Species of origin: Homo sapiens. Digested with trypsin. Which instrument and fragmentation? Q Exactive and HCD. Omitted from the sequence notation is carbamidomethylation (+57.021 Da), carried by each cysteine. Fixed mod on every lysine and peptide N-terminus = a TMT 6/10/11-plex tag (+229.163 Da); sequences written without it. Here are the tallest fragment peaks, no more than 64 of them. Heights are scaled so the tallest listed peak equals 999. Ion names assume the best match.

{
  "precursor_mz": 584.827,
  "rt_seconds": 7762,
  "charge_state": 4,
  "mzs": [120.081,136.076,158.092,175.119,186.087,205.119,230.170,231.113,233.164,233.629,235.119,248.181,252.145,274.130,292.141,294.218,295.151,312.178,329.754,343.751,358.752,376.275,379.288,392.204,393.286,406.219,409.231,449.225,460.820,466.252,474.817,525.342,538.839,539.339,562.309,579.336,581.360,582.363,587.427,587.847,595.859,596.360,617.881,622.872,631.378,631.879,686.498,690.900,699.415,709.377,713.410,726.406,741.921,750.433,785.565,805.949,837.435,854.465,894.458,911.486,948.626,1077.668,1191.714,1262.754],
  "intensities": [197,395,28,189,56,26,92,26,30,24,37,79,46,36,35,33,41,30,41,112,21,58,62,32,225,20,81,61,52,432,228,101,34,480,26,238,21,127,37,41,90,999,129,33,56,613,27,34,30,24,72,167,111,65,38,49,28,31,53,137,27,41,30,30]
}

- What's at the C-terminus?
  R = arginine.

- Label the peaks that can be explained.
  175.119  y1 +R
312.178  y2 +H
409.231  y3 +P
205.119  y3 2+
466.252  y4 +G
233.629  y4 2+
579.336  y5 +I
726.406  y6 +F
854.465  y7 +Q
911.486  y8 +G
587.427  b1 +K
294.218  b1 2+
686.498  b2 +V
343.751  b2 2+
785.565  b3 +V
393.286  b3 2+
948.626  b4 +Y
474.817  b4 2+
1077.668  b5 +E
539.339  b5 2+
1191.714  b6 +N
596.360  b6 2+
1262.754  b7 +A
631.879  b7 2+
713.410  b8 2+ +Y
741.921  b9 2+ +G
805.949  b10 2+ +Q
158.092  y1-NH3
295.151  y2-NH3
392.204  y3-NH3
449.225  y4-NH3
562.309  y5-NH3
709.377  y6-NH3
837.435  y7-NH3
894.458  y8-NH3
587.847  b6-NH3 2+
622.872  b7-H2O 2+
186.087  internal-NA
235.119  internal-PH
292.141  internal-GPH
120.081  immonium F
136.076  immonium Y
230.170  whole tag

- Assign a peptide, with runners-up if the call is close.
  KVVYENAYGQFIGPHR
Conf.: near certain, 99%